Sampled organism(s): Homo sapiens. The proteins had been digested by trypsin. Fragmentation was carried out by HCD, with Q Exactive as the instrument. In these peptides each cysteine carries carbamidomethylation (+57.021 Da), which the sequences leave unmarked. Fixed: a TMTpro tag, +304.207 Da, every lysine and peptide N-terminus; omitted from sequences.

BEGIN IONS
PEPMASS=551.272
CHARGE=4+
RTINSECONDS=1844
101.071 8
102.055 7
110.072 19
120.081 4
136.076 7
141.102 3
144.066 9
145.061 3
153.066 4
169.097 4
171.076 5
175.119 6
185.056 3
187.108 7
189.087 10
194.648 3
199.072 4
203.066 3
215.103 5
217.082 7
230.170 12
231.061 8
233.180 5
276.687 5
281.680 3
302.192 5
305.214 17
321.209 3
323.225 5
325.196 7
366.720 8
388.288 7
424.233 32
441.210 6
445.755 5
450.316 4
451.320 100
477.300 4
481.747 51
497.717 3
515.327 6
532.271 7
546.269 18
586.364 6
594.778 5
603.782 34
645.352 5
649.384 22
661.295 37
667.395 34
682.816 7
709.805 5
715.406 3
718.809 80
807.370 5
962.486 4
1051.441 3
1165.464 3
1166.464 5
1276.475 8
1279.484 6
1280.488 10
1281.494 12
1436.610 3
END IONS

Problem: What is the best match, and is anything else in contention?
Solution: RAAEDDEDDDVDTK
Match confidence: confident

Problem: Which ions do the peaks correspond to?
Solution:
- 102.06: imm(E)
- 187.11: internal DV-CO
- 189.09: internal DT-CO
- 199.07: internal DT-H2O
- 203.07: internal DD-CO
- 215.10: internal DV
- 217.08: internal DT
- 231.06: internal DD
- 276.69: y2^2
- 305.21: tag ion
- 325.20: y3-H2O^2
- 366.72: b4^2
- 424.23: b5^2
- 451.32: y1
- 481.75: b6^2
- 515.33: b2-NH3
- 546.27: b7^2
- 586.36: b3-NH3
- 594.78: b8-H2O^2
- 603.78: b8^2
- 649.38: y3-H2O
- 661.30: b9^2
- 667.40: y3
- 709.81: b10-H2O^2
- 715.41: b4-NH3
- 718.81: b10^2
- 962.49: b6
- 1436.61: b10